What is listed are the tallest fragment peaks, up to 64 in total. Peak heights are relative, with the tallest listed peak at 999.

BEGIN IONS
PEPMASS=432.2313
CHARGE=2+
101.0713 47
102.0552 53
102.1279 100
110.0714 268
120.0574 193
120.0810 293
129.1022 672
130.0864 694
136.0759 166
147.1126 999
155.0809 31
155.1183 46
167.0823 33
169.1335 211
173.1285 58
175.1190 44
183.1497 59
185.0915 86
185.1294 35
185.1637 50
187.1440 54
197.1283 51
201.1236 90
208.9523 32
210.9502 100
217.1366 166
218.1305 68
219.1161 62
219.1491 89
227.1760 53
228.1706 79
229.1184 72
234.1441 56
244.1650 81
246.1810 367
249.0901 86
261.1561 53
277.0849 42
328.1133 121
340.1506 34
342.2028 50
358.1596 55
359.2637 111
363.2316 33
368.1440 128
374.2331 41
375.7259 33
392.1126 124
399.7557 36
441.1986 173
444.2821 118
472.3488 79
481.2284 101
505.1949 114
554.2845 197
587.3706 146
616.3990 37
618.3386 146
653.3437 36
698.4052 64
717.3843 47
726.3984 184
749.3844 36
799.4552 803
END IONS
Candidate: M[Oxidation]EDLIVK
Chance of being right: 0.99
Lower-ranked matches: none
Elemental formula: C37H66N8O13S | Calculated monoisotopic mass: 862.4470 Da | Precursor mass error: +1.2 ppm | Share of listed intensity explained: 48% | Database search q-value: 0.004 | Protein: Acetyl-CoA acetyltransferase, mitochondrial (acat1, Q6AZA0) | Neutral mass: 862.448 Da | Residues the ladder does not order: M1-E2
Peak identities:
* 102.0552 = immonium E
* 129.1022 = y1-H2O
* 130.0864 = y1-NH3
* 147.1126 = y1
* 228.1706 = y2-H2O
* 246.1810 = y2
* 249.0901 = a2
* 277.0849 = b2
* 328.1133 = b3-CH4SO
* 340.1506 = internal EDL-H2O
* 342.2028 = internal DLI
* 358.1596 = internal EDL
* 359.2637 = y3
* 392.1126 = b3
* 441.1986 = b4-CH4SO
* 472.3488 = y4
* 505.1949 = b4
* 554.2845 = b5-CH4SO
* 587.3706 = y5
* 698.4052 = y6-H2O

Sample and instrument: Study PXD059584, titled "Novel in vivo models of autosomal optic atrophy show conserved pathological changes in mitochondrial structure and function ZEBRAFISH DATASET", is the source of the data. The analysed material came from Danio rerio. Conditions of this sample: material: larval heads. The sample was digested using trypsin. Recorded on Q Exactive. Processing: isotope clusters collapsed and converted to charge 1; other peaks left as measured.